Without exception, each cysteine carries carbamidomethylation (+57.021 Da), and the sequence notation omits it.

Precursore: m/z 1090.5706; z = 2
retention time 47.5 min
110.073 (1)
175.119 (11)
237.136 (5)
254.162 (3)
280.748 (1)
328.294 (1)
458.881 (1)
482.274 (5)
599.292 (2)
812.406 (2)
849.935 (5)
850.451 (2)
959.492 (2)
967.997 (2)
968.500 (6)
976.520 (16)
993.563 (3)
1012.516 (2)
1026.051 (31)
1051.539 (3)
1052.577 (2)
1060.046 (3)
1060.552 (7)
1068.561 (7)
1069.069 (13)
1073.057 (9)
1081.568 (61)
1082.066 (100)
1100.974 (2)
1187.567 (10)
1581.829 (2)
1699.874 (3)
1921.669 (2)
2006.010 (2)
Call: EVPRPLSTLPMFNVHTGER
Match confidence: 0.90
Modified residues: none
Formula: C96H154N28O28S
Calculated mass: 2179.1208 Da
Matched intensity: 80%
Protein: Alpha-sarcoglycan (SGCA, Q16586)
Position in protein: 352-370
Species: Homo sapiens
Ions assigned:
175.119	y1
599.292	y5
812.406	y7
1187.567	y10
849.935	y15(2+)
976.520	y17(2+)
1026.051	y18(2+)
482.274	b4
993.563	b9
1581.829	b14
2006.010	b18
967.997	y17-NH3(2+)
1081.568	precursor-H2O(2+)
1082.066	precursor-NH3(2+)
237.136	internal VH
254.162	internal PR
110.073	immonium H

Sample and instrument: In terms of species, the sample is from Homo sapiens. Proteins were cut into peptides with trypsin. Fragmented using HCD.